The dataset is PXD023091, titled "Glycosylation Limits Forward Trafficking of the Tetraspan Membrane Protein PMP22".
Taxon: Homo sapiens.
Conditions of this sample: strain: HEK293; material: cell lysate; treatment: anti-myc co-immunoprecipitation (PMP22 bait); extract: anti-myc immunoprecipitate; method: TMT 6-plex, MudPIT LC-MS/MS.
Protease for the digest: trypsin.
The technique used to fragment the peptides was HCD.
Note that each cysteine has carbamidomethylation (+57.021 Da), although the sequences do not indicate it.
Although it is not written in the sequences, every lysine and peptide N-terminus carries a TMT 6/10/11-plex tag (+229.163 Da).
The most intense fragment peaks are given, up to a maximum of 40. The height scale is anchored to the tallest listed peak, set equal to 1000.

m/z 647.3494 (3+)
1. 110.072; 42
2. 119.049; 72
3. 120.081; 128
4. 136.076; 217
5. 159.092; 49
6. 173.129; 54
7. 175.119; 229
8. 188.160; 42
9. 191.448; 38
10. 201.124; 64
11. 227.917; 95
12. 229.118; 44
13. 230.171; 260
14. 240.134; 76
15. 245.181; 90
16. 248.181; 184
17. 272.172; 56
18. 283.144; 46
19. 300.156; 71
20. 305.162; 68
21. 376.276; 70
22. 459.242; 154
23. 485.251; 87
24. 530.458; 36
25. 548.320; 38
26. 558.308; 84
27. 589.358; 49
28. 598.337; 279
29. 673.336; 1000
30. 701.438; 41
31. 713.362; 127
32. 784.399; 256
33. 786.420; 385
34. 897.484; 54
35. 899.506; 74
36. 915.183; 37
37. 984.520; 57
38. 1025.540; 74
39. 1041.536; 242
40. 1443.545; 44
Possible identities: {"DNVDLLGSLADLYFR": 0.99}
Modified residues: only the fixed ones
Elemental formula: C85[13C]4H139N20[15N]O27
Monoisotopic mass: 1939.0254 Da
Precursor error: +0.5 ppm
Backbone bonds with an ion: 12 of 14
Source protein: Anaphase-promoting complex subunit 7 (ANAPC7, Q9UJX3)
Protein positions: 235-249
Organism: Homo sapiens
Residues whose order the peaks leave open: D1-N2, Y13-F14
Fragment ions: 175.12 y1; 485.25 y3; 598.34 y4; 713.36 y5; 784.40 y6; 897.48 y7; 984.52 y8; 1041.54 y9; 459.24 b2; 558.31 b3; 673.34 b4; 786.42 b5; 899.51 b6; 305.16 y2-NH3; 1025.54 b8-H2O; 173.13 int SL-CO; 201.12 int SL; 229.12 int DL; 300.16 int LAD; 120.08 immonium F; 136.08 immonium Y; 230.17 whole tag